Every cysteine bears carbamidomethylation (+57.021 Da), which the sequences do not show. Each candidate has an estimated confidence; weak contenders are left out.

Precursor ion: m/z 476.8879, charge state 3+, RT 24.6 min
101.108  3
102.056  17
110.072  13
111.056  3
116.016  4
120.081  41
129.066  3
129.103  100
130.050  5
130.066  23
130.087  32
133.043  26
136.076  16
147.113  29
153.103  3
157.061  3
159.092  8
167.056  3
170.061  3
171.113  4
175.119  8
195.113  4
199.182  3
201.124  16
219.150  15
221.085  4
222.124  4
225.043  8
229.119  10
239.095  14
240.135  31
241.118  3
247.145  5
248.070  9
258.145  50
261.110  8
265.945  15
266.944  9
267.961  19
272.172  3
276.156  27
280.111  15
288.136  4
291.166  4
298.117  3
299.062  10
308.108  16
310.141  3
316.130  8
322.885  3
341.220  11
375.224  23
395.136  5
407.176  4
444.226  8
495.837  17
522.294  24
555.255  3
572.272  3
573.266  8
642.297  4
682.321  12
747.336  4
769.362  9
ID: KEWESSCFVEK
Probability correct: 0.99
Mods: only the fixed ones
Formula: C63H93N15O21S
Calculated mass: 1427.6391 Da
Precursor error: +1.9 ppm
Explained intensity: 73%
Bonds covered: 9 of 10
From protein: Proteasome activator complex subunit 4 (PSME4, Q14997)
Location: 1261-1271
Precursor neutral mass: 1427.642 Da
Order not shown by the fragments: K1-E2
Annotation:
- 101.108: a1
- 102.056: immonium E
- 120.081: immonium F
- 129.103: y1-H2O
- 130.066: y2-NH3^2+
- 130.087: y1-NH3
- 133.043: immonium C(cam)
- 147.113: y1
- 159.092: immonium W
- 201.124: VE-CO internal
- 219.150: FV-CO internal
- 229.119: VE internal
- 240.135: b2-H2O
- 241.118: b2-NH3
- 247.145: FV internal
- 248.070: SC internal
- 258.145: b2
- 276.156: y2
- 280.111: CF-CO internal
- 288.136: EW-CO internal
- 298.117: EW-H2O internal
- 308.108: CF internal
- 316.130: EW internal
- 375.224: y3
- 407.176: CFV internal
- 444.226: b3
- 522.294: y4
- 555.255: b4-H2O
- 573.266: b4
- 642.297: b5-H2O
- 682.321: y5
- 747.336: b6
- 769.362: y6

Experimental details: The biological source of the sample is Homo sapiens. The sample: material: ejaculated spermatozoa. Protease for the digest: trypsin. Fragmentation: HCD.